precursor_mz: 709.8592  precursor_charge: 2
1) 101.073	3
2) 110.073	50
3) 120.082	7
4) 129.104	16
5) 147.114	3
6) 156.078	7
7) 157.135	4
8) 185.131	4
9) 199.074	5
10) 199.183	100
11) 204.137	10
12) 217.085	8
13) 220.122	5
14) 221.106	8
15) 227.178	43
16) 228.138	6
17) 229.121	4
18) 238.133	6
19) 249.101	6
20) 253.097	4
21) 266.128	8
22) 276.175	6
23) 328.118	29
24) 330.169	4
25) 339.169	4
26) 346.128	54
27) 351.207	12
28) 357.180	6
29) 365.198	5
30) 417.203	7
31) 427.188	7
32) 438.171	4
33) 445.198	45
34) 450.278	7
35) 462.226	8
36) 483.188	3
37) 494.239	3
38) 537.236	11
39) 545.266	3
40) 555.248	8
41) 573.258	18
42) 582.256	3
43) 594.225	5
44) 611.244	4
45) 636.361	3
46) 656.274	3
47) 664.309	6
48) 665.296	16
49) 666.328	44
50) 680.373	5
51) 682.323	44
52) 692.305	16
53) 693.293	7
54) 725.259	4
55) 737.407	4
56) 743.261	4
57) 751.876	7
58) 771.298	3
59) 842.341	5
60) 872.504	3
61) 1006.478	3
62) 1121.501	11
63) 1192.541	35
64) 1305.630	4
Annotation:
- immonium F, 120.082
- a(2), 199.183
- y(2), 204.137
- b(2), 227.178
- y(3), 351.207
- y(4), 450.278
- y(5), 636.361
- b(7)-H2O, 664.309
- y(6), 737.407
- y(9), 1006.478
- y(10), 1121.501
- y(11), 1192.541
- y(12), 1305.630
Peptide call: LLADN[Ammonia-loss]GDTWVFKG - 70%

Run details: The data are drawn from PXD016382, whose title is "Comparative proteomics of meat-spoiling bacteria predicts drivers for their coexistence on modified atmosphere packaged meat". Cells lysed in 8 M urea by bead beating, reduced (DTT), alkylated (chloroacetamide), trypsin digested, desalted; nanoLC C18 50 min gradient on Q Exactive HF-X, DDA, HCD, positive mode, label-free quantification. Conditions of this sample: material: bacterial cells; medium: meat simulation medium; time: exponential growth phase. The sample was digested using trypsin. These are HCD spectra acquired on Q Exactive HF-X.